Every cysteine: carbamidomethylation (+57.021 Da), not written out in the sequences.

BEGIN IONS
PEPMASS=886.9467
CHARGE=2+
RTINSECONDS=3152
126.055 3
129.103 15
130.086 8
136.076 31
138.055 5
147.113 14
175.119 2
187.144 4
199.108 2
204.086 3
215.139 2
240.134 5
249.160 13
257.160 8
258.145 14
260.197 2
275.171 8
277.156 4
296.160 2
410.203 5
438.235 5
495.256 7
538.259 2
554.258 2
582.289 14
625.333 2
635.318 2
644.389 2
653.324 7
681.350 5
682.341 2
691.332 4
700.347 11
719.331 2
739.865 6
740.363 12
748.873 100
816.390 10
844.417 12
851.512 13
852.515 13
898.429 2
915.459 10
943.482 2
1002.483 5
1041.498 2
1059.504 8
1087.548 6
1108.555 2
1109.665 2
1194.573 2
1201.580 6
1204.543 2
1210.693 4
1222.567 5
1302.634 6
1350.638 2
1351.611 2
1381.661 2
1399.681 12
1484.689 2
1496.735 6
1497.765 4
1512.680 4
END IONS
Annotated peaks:
748.87,y14++
136.08,Imm-Y
129.10,y1-H2O
147.11,y1
582.29,y5
258.15,y2-NH3
249.16,a2
1399.68,y13
844.42,y7
740.36,y14-NH3++
700.35,y13++
130.09,y1-NH3
257.16,y2-H2O
275.17,y2
495.26,y4
1201.58,y11
1302.63,y12
1496.74,y14
739.87,y14-H2O++
1087.55,y10
681.35,y6
438.24,y3
410.20,internal-PPTN
691.33,y13-H2O++
277.16,b2
554.26,internal-PPTNGS
943.48,y8
296.16,internal-PPT
199.11,internal-PT
1381.66,y13-H2O
Candidate: LYPPTNGSVYVSGYQK
Match confidence: near certain, 99%
PTMs: none | Molecular formula: C82H121N19O25 | Organism: Dreissena polymorpha | Observed mass: 1771.879 Da | Order not shown by the fragments: L1-Y2, G7-S8

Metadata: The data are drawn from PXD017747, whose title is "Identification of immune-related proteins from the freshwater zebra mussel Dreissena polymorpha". Sample origin: Dreissena polymorpha. Peptides were produced with trypsin as the protease. MS used: Q Exactive HF.